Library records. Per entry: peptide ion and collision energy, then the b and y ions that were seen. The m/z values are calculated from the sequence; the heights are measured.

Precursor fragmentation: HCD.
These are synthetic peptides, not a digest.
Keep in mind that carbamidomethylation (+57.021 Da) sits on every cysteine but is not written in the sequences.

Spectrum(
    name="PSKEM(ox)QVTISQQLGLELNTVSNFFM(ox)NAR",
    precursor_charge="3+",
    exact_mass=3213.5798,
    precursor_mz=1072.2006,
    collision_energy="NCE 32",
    peaks=[(175.119, 45, "y1"), (185.092, 9, "b2"), (246.156, 11, "y2"), (313.187, 22, "b3"), (359.165, 5, "b6 2+"), (360.199, 25, "y3"), (442.230, 16, "b4"), (459.223, 5, "b8 2+"), (507.234, 24, "y4"), (515.766, 7, "b9 2+"), (589.265, 15, "b5"), (623.311, 19, "b11 2+"), (654.303, 41, "y5"), (687.340, 31, "b12 2+"), (715.348, 5, "y12 2+"), (717.324, 24, "b6"), (772.393, 12, "b14 2+"), (801.371, 24, "y6"), (816.392, 62, "b7"), (828.935, 8, "b15 2+"), (893.456, 10, "b16 2+"), (917.440, 28, "b8"), (921.464, 9, "y16 2+"), (1002.446, 100, "y8"), (1030.524, 40, "b9"), (1101.515, 43, "y9"), (1117.556, 15, "b10"), (1202.562, 37, "y10"), (1245.614, 12, "b11"), (1316.605, 51, "y11"), (1373.673, 11, "b12"), (1429.689, 24, "y12"), (1486.757, 10, "b13"), (1558.732, 20, "y13"), (1728.837, 10, "y15")]
)

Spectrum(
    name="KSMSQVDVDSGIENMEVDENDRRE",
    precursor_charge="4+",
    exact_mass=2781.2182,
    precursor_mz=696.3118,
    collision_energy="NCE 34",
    peaks=[(148.060, 4, "y1"), (216.134, 3, "b2"), (230.635, 4, "y3 2+"), (304.162, 6, "y2"), (345.170, 6, "y5 2+"), (347.175, 7, "b3"), (388.684, 5, "b7 2+"), (409.691, 26, "y6 2+"), (434.207, 3, "b4"), (460.263, 27, "y3"), (467.205, 6, "y7 2+"), (516.739, 17, "y8 2+"), (562.265, 24, "b5"), (581.260, 16, "y9 2+"), (646.780, 20, "y10 2+"), (661.334, 20, "b6"), (689.333, 3, "y5"), (703.802, 59, "y11 2+"), (768.323, 100, "y12 2+"), (776.361, 60, "b7"), (818.375, 8, "y6"), (824.865, 19, "y13 2+"), (853.376, 33, "y14 2+"), (875.429, 8, "b8"), (896.892, 56, "y15 2+"), (954.405, 42, "y16 2+"), (990.456, 12, "b9"), (1003.940, 8, "y17 2+"), (1061.453, 6, "y18 2+"), (1134.510, 11, "b11")]
)

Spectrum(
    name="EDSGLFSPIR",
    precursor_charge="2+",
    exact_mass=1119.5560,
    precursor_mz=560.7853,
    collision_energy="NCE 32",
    peaks=[(175.119, 8, "y1"), (245.077, 9, "b2"), (288.203, 1, "y2"), (310.182, 1, "y5 2+"), (332.109, 1, "b3"), (366.724, 1, "y6 2+"), (385.256, 23, "y3"), (389.130, 3, "b4"), (472.288, 51, "y4"), (502.214, 2, "b5"), (619.356, 100, "y5"), (649.283, 1, "b6"), (732.440, 13, "y6"), (789.462, 17, "y7"), (876.494, 23, "y8"), (991.521, 3, "y9")]
)

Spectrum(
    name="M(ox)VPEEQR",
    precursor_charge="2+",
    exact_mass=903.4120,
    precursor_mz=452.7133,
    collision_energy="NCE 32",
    peaks=[(175.119, 7, "y1"), (247.111, 12, "b2"), (303.178, 10, "y2"), (329.661, 21, "y5 2+"), (432.220, 6, "y3"), (561.263, 5, "y4"), (658.315, 100, "y5"), (757.384, 2, "y6")]
)

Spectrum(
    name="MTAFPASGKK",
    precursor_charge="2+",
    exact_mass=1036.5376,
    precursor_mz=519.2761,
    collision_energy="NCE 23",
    peaks=[(147.113, 7, "y1"), (233.095, 42, "b2"), (294.179, 2, "y6 2+"), (304.133, 26, "b3"), (367.713, 2, "y7 2+"), (403.232, 21, "y8 2+"), (451.201, 22, "b4"), (453.756, 27, "y9 2+"), (587.351, 100, "y6"), (734.420, 33, "y7"), (805.457, 96, "y8"), (891.439, 2, "b9"), (906.504, 36, "y9")]
)

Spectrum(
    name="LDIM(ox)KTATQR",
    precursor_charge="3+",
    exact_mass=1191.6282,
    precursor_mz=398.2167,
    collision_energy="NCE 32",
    peaks=[(175.119, 17, "y1"), (202.616, 1, "y3 2+"), (229.118, 33, "b2"), (303.178, 8, "y2"), (342.202, 1, "b3"), (352.706, 10, "y6 2+"), (404.225, 25, "y3"), (426.224, 38, "y7 2+"), (475.262, 50, "y4"), (482.766, 11, "y8 2+"), (540.279, 18, "y9 2+"), (576.310, 100, "y5"), (704.405, 68, "y6"), (851.440, 9, "y7")]
)

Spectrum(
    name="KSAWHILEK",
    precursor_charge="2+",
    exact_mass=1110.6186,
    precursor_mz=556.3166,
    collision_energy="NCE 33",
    peaks=[(147.113, 76, "y1"), (216.134, 12, "b2"), (276.155, 42, "y2"), (287.171, 6, "b3"), (305.658, 11, "b5 2+"), (362.200, 11, "b6 2+"), (389.239, 40, "y3"), (413.235, 6, "y6 2+"), (418.742, 10, "b7 2+"), (448.753, 4, "y7 2+"), (473.251, 9, "b4"), (483.264, 11, "b8 2+"), (492.269, 14, "y8 2+"), (502.324, 34, "y4"), (610.310, 52, "b5"), (639.382, 46, "y5"), (723.394, 43, "b6"), (825.462, 36, "y6"), (836.478, 23, "b7"), (896.499, 36, "y7"), (965.520, 33, "b8"), (983.531, 100, "y8")]
)

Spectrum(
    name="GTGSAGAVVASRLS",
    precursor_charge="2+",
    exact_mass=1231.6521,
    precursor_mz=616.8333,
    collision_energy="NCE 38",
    peaks=[(106.050, 2, "y1"), (159.076, 24, "b2"), (216.098, 10, "b3"), (219.134, 3, "y2"), (303.130, 7, "b4"), (374.167, 3, "b5"), (375.235, 7, "y3"), (431.188, 1, "b6"), (462.267, 19, "y4"), (502.226, 2, "b7"), (533.304, 54, "y5"), (632.373, 93, "y6"), (731.441, 67, "y7"), (802.478, 30, "y8"), (859.500, 100, "y9"), (930.537, 36, "y10"), (1017.569, 9, "y11"), (1074.590, 14, "y12")]
)

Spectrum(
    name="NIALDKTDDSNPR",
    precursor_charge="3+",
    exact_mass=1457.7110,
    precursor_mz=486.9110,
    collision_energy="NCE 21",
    peaks=[(136.589, 1, "y2 2+"), (175.119, 1, "y1"), (228.134, 13, "b2"), (237.127, 1, "y4 2+"), (272.172, 1, "y2"), (294.640, 1, "y5 2+"), (299.171, 3, "b3"), (352.154, 1, "y6 2+"), (386.215, 1, "y3"), (402.678, 1, "y7 2+"), (412.255, 1, "b4"), (436.230, 1, "b8 2+"), (466.725, 2, "y8 2+"), (473.247, 2, "y4"), (493.743, 1, "b9 2+"), (524.239, 5, "y9 2+"), (527.282, 1, "b5"), (580.781, 14, "y10 2+"), (588.274, 1, "y5"), (616.299, 100, "y11 2+"), (672.841, 1, "y12 2+"), (703.301, 1, "y6"), (804.348, 1, "y7"), (932.443, 1, "y8"), (1047.470, 1, "y9")]
)

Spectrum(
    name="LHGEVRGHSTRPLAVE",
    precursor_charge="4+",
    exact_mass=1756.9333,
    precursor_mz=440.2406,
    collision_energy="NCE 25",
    peaks=[(148.060, 42, "y1"), (247.129, 5, "y2"), (251.150, 18, "b2"), (296.160, 1, "b8 3+"), (308.172, 1, "b3"), (346.696, 1, "b6 2+"), (375.206, 1, "b7 2+"), (410.887, 1, "b11 3+"), (437.214, 1, "b4"), (441.249, 1, "y12 3+"), (443.237, 1, "b12 3+"), (443.736, 1, "b8 2+"), (480.932, 7, "b13 3+"), (484.264, 1, "y13 3+"), (487.252, 1, "b9 2+"), (503.271, 1, "y14 3+"), (504.611, 100, "b14 3+"), (505.275, 22, "y9 2+"), (528.303, 19, "y5"), (537.634, 64, "b15 3+"), (548.957, 2, "y15 3+"), (615.826, 1, "b11 2+"), (720.895, 1, "b13 2+"), (749.405, 1, "b7"), (756.413, 20, "b14 2+")]
)